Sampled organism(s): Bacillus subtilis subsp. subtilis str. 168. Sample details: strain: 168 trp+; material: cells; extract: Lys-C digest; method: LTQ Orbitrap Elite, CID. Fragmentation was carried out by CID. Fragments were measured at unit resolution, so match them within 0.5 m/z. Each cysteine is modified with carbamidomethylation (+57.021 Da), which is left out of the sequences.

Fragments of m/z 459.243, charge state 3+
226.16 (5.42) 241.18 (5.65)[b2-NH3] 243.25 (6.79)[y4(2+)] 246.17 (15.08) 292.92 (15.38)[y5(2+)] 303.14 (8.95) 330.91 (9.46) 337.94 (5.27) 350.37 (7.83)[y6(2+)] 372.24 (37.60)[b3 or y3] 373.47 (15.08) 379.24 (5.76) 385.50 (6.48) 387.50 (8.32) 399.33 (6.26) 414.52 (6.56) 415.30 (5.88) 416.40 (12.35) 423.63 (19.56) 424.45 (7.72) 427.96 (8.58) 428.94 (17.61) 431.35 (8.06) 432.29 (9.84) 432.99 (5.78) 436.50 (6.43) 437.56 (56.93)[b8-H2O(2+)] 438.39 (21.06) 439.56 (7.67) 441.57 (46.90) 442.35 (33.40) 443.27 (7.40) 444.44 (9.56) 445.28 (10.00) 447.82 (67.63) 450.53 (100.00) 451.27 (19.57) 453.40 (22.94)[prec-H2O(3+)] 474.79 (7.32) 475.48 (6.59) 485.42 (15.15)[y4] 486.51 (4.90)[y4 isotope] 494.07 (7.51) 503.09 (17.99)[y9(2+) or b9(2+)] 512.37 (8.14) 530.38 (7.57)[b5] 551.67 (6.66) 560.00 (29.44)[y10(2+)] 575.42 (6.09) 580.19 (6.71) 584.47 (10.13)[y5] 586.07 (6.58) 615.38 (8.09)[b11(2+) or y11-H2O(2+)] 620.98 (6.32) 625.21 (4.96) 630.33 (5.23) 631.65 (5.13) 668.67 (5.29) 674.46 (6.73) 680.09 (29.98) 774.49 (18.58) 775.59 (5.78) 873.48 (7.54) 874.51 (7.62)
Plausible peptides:
1. QENGTFDVLPKK - 0.99
Calculated mass: 1374.7143 Da
Bond coverage: 5 of 11
Species: Bacillus subtilis
Precursor neutral mass: 1374.707 Da
Termini: one end was not made by the enzyme